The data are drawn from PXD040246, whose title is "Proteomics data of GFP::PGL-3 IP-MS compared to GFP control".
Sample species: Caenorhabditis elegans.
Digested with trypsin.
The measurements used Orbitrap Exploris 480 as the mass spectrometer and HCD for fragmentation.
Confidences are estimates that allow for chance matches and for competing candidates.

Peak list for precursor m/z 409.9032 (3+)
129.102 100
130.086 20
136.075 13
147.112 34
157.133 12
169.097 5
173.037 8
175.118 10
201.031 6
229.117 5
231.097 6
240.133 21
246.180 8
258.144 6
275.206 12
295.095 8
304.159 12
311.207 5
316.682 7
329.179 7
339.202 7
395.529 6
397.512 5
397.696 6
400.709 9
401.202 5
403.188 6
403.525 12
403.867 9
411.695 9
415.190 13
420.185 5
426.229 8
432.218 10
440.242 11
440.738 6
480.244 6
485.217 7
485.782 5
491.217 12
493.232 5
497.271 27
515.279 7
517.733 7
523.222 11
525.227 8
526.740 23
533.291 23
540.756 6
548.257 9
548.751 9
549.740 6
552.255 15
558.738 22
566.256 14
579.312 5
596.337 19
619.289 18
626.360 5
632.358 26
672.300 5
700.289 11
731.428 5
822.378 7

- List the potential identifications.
  KEPAAVVEEKK [near certain]

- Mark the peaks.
  129.10 = y1-18, 147.11 = y1, 497.27 = b5, 632.36 = y5, 533.29 = y4, 240.13 = b2-18, 130.09 = y1-17, 596.34 = b6, 275.21 = y2, 426.23 = b4, 515.28 = y4-18, 316.68 = y5(2+), 339.20 = b7-18(2+), 480.24 = b5-17, 258.14 = b2, 485.78 = y9(2+), 579.31 = b6-17, 169.10 = b3-18(2+), 731.43 = y6

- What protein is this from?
  AT hook Transcription Factor family (attf-2, O17406), residues 148 to 158.

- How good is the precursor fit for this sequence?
  The expected m/z is 409.9030, making the error +0.6 ppm.

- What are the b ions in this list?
  b2, b4, b5 and b6.

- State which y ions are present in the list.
  y1, y2, y4, y5, y6 and y9.